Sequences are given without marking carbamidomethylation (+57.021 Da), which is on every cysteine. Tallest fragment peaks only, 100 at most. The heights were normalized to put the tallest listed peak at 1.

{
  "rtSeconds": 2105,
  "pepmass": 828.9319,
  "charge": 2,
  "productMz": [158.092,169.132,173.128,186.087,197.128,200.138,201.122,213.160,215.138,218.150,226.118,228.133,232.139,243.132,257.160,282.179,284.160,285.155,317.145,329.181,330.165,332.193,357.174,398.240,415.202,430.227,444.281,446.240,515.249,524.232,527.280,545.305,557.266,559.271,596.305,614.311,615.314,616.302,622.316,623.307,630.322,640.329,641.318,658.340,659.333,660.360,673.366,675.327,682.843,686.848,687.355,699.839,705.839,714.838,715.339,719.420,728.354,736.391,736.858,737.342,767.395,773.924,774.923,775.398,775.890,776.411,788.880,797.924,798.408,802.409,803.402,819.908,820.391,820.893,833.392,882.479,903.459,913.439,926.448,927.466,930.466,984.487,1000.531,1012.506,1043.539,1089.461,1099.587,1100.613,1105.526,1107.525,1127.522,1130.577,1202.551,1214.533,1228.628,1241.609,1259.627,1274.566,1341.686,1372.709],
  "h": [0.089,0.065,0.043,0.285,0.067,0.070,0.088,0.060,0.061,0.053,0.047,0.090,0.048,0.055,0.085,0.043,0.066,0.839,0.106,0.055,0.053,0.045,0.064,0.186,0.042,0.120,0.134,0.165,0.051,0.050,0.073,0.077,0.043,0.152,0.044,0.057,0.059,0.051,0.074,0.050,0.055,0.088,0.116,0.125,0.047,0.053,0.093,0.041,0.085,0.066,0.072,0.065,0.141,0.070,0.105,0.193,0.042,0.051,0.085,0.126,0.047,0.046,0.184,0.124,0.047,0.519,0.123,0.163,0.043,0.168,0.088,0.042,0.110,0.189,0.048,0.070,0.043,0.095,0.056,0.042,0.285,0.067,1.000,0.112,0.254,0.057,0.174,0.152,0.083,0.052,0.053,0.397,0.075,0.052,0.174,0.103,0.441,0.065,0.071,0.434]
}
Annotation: 218.150 (y2), 332.193 (y3), 446.240 (y4), 545.305 (y5), 673.366 (y6), 802.409 (y7), 930.466 (y8), 1043.539 (y9), 1130.577 (y10), 1259.627 (y11), 630.322 (y11²⁺), 1372.709 (y12), 686.848 (y12²⁺), 736.391 (y13²⁺), 186.087 (b2), 285.155 (b3), 398.240 (b4), 527.280 (b5), 614.311 (b6), 984.487 (b9), 200.138 (y2-H2O), 201.122 (y2-NH3), 913.439 (y8-NH3), 1241.609 (y11-H2O), 596.305 (b6-H2O), 158.092 (a2), 257.160 (a3), 329.181 (int SLQ), 330.165 (int IES), 357.174 (int EQV), 687.355 (y12²⁺ isotope)
Assignment: NAVIESLQEQVNNAK (prob. 99%)
Modified residues: none; Elemental formula: C69H117N21O26; Mass error: +0.8 ppm; Share of listed intensity explained: 41%; Cleavages seen: 12 of 14; Neutral mass: 1655.849 Da; Stretches of unproven order: N1-A2, A14-K15

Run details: Conditions of this sample: run type: standard. MS/MS fragmentation: HCD. These are synthetic peptides, not a digest.